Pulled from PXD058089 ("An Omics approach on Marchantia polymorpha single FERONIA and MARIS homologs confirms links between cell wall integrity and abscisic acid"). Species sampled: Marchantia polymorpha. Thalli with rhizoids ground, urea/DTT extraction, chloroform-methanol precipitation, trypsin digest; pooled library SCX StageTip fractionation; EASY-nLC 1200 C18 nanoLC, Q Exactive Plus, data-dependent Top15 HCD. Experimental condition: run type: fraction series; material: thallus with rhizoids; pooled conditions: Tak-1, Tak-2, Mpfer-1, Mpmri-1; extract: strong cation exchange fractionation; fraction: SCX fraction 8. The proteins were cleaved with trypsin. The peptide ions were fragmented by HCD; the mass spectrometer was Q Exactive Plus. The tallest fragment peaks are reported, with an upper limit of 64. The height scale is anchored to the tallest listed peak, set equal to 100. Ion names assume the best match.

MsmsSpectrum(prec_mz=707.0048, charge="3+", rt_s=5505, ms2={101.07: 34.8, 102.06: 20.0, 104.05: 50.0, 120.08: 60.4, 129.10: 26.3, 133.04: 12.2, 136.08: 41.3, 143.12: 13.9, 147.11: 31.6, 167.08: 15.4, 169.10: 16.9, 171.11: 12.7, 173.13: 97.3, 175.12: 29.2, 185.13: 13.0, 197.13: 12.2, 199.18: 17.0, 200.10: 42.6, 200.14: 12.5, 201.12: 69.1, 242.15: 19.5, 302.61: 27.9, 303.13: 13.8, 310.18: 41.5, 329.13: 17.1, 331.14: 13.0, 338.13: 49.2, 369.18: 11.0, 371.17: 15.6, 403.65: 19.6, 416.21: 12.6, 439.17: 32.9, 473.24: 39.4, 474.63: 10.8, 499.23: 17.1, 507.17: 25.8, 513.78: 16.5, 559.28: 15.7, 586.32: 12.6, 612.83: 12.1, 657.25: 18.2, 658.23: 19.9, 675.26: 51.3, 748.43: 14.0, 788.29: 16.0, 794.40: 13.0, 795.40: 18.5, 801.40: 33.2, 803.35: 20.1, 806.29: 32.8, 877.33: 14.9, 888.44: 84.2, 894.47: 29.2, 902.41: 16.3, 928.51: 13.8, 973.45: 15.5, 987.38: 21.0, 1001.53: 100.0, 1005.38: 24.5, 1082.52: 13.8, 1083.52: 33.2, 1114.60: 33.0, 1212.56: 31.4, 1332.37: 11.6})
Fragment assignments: 147.11 (y1) | 310.18 (y2) | 473.24 (y3) | 586.32 (y4) | 801.40 (y6) | 888.44 (y7) | 1001.53 (y8) | 1114.60 (y9) | 507.17 (b4) | 675.26 (b6) | 806.29 (b7) | 877.33 (b8) | 1005.38 (b9) | 129.10 (y1-H2O) | 612.83 (y10-H2O++) | 329.13 (b3-H2O) | 657.25 (b6-H2O) | 658.23 (b6-NH3) | 788.29 (b7-H2O) | 987.38 (b9-H2O) | 101.07 (a1) | 169.10 (int PA) | 173.13 (int LS-CO) | 200.10 (int AQ) | 201.12 (int LS) | 242.15 (int QL) | 303.13 (int SNT) | 331.14 (int MAQ) | 371.17 (int PAMA) | 416.21 (int LSNT) | 499.23 (int PAMAQ) | 104.05 (M immonium) | 133.04 (C(cam) immonium) | 136.08 (Y immonium)
Best candidate: QMSC(cam)PAMAQLLSNTLYYK
Match confidence: firm, 99%
Backbone bonds with an ion: 12 of 17
Source protein: Proteasome subunit beta (AXG93_154s1130, A0A176VI70)
Location: 104-121
Organism: Marchantia polymorpha
Stretches of unproven order: Q1-C4, P5-A6, N13-T14